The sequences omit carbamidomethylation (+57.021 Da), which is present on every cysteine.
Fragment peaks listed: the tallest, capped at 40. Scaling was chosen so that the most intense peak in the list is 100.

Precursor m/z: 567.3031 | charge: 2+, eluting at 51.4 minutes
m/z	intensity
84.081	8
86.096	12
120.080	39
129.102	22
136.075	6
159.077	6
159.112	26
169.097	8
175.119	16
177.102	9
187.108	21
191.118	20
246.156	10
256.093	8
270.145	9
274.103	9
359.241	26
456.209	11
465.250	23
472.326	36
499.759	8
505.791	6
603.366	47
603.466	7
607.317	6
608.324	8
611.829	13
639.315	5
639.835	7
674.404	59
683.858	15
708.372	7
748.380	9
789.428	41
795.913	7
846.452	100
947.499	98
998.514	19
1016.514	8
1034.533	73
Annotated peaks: y1 175.119, y2 246.156, y3 359.241, y4 472.326, y5 603.366, y6 674.404, y7 789.428, y8 846.452, y9 947.499, y10 1034.533, b2 187.108, y9-H2O++ 465.250, y10-H2O 1016.514, b2-H2O 169.097, b3-H2O 270.145, a2 159.112, internal-TG 159.077, internal-TGD-H2O 256.093, internal-TGD 274.103, imm(L/I) 86.096
Best hit: VSTGDAMILAR
Confidence in the match: high
PTMs: none
Precursor error: +0.5 ppm
Share of listed intensity explained: 73%
Bond coverage: 10 of 10
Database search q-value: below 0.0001
Source protein: Calmodulin (TGME49_257680, A0A125YYD4)
Location: 96-106
Precursor neutral mass: 1132.592 Da
Order not fixed by the main ion series: none

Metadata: The biological source of the sample is Toxoplasma gondii ME49. Proteolysis was carried out with trypsin. Measured on Orbitrap Eclipse.